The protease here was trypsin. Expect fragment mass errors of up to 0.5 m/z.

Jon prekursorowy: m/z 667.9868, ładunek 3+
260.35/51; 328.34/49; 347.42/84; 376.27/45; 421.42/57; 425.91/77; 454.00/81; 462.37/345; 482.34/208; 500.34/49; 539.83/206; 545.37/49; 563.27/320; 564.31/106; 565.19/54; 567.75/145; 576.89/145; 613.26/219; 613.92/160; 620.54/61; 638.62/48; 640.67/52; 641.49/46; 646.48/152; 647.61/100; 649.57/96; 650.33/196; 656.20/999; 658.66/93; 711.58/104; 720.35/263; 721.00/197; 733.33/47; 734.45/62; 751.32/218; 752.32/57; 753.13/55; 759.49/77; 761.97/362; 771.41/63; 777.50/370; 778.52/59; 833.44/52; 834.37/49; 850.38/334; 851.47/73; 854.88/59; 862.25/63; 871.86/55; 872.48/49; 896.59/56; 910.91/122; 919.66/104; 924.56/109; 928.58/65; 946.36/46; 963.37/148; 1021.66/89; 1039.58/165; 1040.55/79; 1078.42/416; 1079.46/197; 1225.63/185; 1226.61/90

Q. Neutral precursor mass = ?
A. 2000.939 Da, obtained as 3 × (m/z − 1.00728).

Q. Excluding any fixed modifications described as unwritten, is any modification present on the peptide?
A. Yes, list oxidation on M1.

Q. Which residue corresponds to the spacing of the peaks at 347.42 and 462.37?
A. A gap of 114.95 fits aspartate (D), residue mass 115.03.

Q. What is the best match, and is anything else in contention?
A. {"M(+15.99)NSTDWVLDFLTTDSLK": "99%"}

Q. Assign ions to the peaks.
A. 1078.42 [b9]; 777.50 [y7]; 761.97 [b13-H2O^2+]; 462.37 [y4]; 850.38 [b7]; 563.27 [y5]; 720.35 [b12^2+]; 613.26 [b10^2+]; 751.32 [b6]; 482.34 [b8^2+]; 539.83 [b9^2+]; 1079.46 [b9 13C]; 1225.63 [b10]; 1039.58 [y9]; 646.48 [y6-H2O]; 963.37 [b8]; 576.89 [y10^2+]; 924.56 [y8]; 564.31 [y5 13C]; 711.58 [b12-H2O^2+]; 919.66 [b16-H2O^2+ or y16-NH3^2+]; 1226.61 [b10 13C]; 347.42 [y3]; 454.00 [y8-H2O^2+]; 1040.55 [y9 13C]; 759.49 [y7-H2O]; 851.47 [b7 13C]; 778.52 [y7 13C]; 752.32 [b6 13C]; 871.86 [b15^2+]; 833.44 [b7-NH3]; 260.35 [y2]; 545.37 [y5-H2O]; 733.33 [b6-H2O]

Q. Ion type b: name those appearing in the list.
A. b6, b7, b8, b9, b10, b12 and b15.